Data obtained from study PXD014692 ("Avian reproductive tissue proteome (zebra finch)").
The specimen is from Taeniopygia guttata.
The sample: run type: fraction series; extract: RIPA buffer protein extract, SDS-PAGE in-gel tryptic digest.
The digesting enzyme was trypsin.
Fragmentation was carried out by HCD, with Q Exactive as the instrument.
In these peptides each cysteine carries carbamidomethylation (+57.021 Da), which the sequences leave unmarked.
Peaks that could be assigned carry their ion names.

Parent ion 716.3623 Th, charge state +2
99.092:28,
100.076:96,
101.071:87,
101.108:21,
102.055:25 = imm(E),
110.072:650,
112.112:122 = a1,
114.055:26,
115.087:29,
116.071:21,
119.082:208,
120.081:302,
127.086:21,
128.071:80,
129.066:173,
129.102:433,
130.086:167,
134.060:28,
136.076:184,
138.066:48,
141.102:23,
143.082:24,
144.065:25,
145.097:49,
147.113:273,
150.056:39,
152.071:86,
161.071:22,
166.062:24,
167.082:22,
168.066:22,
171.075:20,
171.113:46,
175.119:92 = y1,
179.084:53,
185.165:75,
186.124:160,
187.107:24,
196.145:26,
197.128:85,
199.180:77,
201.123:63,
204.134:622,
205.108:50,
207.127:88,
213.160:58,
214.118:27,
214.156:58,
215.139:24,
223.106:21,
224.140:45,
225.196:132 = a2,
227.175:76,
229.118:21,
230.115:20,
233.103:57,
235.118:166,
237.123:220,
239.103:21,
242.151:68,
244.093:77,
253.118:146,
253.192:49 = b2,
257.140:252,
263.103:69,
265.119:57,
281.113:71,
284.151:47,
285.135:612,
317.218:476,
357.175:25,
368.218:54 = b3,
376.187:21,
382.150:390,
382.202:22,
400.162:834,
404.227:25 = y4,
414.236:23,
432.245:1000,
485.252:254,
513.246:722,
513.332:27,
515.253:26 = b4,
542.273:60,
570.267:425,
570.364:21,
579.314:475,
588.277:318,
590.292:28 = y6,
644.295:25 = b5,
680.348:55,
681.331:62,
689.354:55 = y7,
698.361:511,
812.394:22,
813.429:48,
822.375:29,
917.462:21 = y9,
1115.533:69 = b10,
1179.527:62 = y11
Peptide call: (+26)-ILDM(ox)EVVEGSAAR
Probability correct: 0.40
Precursor neutral mass: 1430.710 Da